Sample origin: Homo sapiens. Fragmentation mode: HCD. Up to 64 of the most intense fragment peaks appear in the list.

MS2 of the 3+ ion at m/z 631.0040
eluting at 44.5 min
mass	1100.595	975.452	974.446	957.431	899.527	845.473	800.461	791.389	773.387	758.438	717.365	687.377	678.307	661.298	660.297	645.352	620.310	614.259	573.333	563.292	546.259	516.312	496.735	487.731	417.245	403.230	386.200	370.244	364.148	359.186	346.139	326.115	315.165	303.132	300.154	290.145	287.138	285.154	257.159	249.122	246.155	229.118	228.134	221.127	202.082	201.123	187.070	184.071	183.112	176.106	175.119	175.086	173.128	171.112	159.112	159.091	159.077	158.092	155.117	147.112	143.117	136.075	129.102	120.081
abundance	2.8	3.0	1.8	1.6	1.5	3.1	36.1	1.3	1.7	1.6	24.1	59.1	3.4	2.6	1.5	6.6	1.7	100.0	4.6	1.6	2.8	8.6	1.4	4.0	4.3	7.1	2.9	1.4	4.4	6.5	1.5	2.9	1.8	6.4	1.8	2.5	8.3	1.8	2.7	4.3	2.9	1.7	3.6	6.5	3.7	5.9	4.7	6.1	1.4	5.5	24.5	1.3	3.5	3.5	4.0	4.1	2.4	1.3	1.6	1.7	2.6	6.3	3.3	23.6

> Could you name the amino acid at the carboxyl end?
It is arginine (R).

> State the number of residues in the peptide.
Residues: 18.

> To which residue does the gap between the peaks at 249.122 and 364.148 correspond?
Taking the difference yields 115.026, in agreement with aspartate (D), residue mass 115.027.

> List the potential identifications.
FTDLNSINSVLGGGILDR [0.99]

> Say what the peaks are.
- 120.081: Imm-F
- 143.117: internal LG-CO
- 158.092: y1-NH3
- 171.112: internal LG
- 173.128: internal SI-CO
- 175.119: y1
- 183.112: internal SI-H2O
- 184.071: internal NS-H2O
- 201.123: internal SI
- 202.082: internal NS
- 221.127: a2
- 228.134: internal LN
- 229.118: internal DL
- 249.122: b2
- 285.154: internal LGGG
- 290.145: y2
- 315.165: internal LNS
- 346.139: b3-H2O
- 364.148: b3
- 386.200: y3-NH3
- 403.230: y3
- 516.312: y4
- 573.333: y5
- 660.297: b6-H2O
- 678.307: b6
- 687.377: y7
- 773.387: b7-H2O
- 791.389: b7
- 800.461: y8
- 899.527: y9
- 974.446: b9-H2O
- 1100.595: y11

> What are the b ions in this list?
b2, b3, b6 and b7.

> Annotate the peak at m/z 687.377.
The identity of the m/z 687.377 peak is y7: the last 7 residues (GGGILDR), charge 1+.

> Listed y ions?
y1, y2, y3, y4, y5, y7, y8, y9 and y11.